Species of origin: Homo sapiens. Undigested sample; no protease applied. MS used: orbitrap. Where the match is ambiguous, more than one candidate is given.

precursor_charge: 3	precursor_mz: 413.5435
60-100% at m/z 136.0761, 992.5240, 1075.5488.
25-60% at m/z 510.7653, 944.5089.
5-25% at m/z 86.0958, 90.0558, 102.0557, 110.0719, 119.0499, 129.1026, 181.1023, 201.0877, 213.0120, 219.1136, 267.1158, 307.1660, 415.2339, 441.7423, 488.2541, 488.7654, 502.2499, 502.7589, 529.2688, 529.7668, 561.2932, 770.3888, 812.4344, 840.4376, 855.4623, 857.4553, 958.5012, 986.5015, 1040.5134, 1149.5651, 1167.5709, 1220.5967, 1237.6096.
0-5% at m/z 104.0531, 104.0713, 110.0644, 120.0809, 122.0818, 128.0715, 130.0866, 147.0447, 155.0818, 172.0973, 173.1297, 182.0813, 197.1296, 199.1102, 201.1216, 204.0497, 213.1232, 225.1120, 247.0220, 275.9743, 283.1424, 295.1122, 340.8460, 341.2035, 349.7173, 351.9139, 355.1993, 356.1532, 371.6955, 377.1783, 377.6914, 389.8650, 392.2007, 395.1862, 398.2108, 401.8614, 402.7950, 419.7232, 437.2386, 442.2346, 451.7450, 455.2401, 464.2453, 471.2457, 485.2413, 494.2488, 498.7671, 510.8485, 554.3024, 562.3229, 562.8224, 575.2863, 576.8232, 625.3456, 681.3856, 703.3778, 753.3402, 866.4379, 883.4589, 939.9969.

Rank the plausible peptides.
* YMYRRIHEA (prob. 99%)

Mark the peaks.
136.0761 immonium Y; 1075.5488 y8+; 510.7653 b7++; 944.5089 y7+; 110.0719 immonium H; 201.0877 y2-H2O+; 102.0557 immonium E; 86.0958 immonium L/I; 267.1158 a2+; 529.7668 y8-NH3++; 855.4623 a6+; 90.0558 y1+; 502.2499 b7-NH3++; 1149.5651 b8+; 529.2688 y8-H2O++; 442.2346 b6++; 464.2453 y7-NH3++; 575.2863 b8++; 883.4589 b6+; 866.4379 b6-NH3+; 104.0531 immonium M; 295.1122 b2+; 625.3456 y5+; 356.1532 y3+; 377.1783 b5-NH3++

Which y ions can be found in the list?
y1, y3, y5, y7 and y8.

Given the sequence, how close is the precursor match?
Error +4.9 ppm vs. calculated m/z 413.5415.

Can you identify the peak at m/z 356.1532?
The peak at m/z 356.1532 comes from y3+, that is, the last 3 residues (HEA), charge 1+.

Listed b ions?
b2, b6, b7 and b8.